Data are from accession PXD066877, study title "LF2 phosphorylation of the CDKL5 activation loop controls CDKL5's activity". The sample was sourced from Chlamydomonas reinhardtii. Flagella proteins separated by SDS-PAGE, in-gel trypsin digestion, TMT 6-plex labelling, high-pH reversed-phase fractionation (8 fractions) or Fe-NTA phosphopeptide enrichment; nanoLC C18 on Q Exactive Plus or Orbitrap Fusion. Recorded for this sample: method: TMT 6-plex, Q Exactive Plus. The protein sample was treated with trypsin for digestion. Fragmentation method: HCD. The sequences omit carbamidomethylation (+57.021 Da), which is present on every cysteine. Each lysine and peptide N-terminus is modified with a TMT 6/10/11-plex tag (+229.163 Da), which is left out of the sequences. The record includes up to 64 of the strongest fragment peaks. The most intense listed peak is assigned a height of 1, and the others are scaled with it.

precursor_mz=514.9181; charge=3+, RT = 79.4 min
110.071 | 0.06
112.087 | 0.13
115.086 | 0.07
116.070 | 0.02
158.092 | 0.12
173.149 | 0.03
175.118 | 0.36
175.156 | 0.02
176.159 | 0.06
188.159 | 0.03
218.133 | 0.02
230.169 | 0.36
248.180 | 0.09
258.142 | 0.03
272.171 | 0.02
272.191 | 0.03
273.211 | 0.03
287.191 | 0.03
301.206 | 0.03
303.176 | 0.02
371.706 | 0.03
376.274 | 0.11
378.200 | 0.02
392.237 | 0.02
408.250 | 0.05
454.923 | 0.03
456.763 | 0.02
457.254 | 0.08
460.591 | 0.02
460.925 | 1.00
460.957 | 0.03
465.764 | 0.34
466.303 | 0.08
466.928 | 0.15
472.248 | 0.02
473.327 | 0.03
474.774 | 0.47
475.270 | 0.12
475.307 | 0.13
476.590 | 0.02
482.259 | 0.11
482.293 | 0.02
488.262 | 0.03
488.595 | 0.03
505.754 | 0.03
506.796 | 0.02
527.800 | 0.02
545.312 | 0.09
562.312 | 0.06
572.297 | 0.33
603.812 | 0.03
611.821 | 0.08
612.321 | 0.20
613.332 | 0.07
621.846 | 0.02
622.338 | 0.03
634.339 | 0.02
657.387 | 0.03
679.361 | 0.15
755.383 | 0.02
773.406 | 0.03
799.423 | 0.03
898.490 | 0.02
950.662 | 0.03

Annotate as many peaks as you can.
  112.087 imm R-NH3
  158.092 y1-NH3
  175.118 y1
  230.169 whole tag
  287.191 b1
  482.259 precursor-H3PO4 3+
  527.800 b11 2+
  562.312 b12-H3PO4 2+
  572.297 b6
  799.423 b9
  898.490 b10

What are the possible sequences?
GGGGGGLGGVRS[Phospho]M[Oxidation]R, 99%

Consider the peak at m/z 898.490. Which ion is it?
Peak at m/z 898.490, assigned b10: the first 10 residues (GGGGGGLGGV), charge 1+.

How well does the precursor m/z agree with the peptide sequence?
The m/z calculates to 514.9185, so the error is -0.8 ppm.

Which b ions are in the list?
b1, b6, b9, b10 and b11.